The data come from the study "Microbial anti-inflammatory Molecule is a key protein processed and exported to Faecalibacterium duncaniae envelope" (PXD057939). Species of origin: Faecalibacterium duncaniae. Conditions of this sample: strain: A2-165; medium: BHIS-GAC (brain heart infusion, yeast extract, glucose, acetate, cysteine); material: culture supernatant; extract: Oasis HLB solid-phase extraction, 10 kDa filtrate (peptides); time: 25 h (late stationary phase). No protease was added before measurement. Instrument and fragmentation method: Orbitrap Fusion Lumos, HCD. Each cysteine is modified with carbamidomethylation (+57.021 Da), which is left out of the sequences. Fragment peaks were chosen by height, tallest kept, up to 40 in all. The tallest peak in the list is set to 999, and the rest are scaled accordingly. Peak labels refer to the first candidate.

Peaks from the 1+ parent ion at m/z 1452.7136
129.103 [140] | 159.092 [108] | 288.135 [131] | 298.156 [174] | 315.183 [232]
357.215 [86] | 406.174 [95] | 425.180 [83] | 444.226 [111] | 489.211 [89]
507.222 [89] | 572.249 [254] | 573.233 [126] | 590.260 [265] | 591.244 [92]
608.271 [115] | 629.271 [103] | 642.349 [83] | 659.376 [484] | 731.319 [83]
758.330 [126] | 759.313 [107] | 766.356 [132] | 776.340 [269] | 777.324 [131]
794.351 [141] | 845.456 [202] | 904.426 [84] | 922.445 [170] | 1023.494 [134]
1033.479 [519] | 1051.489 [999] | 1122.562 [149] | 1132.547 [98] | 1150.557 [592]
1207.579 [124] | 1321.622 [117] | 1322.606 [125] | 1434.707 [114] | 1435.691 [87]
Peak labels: 659.376: y6; 845.456: y7; 406.174: b4; 507.222: b5; 608.271: b6; 794.351: b7; 922.445: b8; 1051.489: b9; 1150.557: b10; 1207.579: b11; 1321.622: b12; 642.349: y6-NH3; 590.260: b6-H2O; 591.244: b6-NH3; 776.340: b7-H2O; 777.324: b7-NH3; 1033.479: b9-H2O; 1132.547: b10-H2O; 766.356: a7; 1023.494: a9; 1122.562: a10; 1434.707: precursor-H2O; 1435.691: precursor-NH3; 288.135: internal TW; 315.183: internal WK; 357.215: internal KEV; 444.226: internal WKE; 159.092: imm. W
Best candidate: FSGNTTWKEVGNI
Confidence: 99%
Competing matches: none close
Modified residues: none | Chemical formula: C65H97N17O21 | Calculated monoisotopic mass: 1451.7045 Da | Error: +1.3 ppm | Backbone bonds with an ion: 9 of 12 | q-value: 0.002 | Species: Faecalibacterium duncaniae | Measured neutral mass: 1451.706 Da | Residues the ladder does not order: F1-N4